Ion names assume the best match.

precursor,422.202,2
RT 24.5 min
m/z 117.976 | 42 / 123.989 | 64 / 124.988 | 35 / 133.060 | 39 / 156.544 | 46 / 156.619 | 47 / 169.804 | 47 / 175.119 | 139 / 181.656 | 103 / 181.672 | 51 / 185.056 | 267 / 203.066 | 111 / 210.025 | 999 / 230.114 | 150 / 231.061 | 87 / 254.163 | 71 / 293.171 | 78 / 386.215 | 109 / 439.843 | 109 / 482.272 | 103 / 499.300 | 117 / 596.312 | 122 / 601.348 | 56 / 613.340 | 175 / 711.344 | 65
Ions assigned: [(133.060, "y1"), (230.114, "y2"), (386.215, "y3"), (499.300, "y4"), (613.340, "y5"), (231.061, "b2"), (711.344, "b6"), (482.272, "y4-NH3"), (596.312, "y5-NH3"), (203.066, "a2")]
Leading candidate: DDNLRPN
Assignment confidence: confident
PTMs: none
Chemical formula: C33H54N12O14
Explained intensity: 33%
Bonds covered: 5 of 6
Measured neutral mass: 842.389 Da

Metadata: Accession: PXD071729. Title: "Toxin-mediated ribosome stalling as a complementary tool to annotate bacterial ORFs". The specimen is from Mycobacterium tuberculosis H37Rv. Digest: trypsin. Acquired on Orbitrap Eclipse.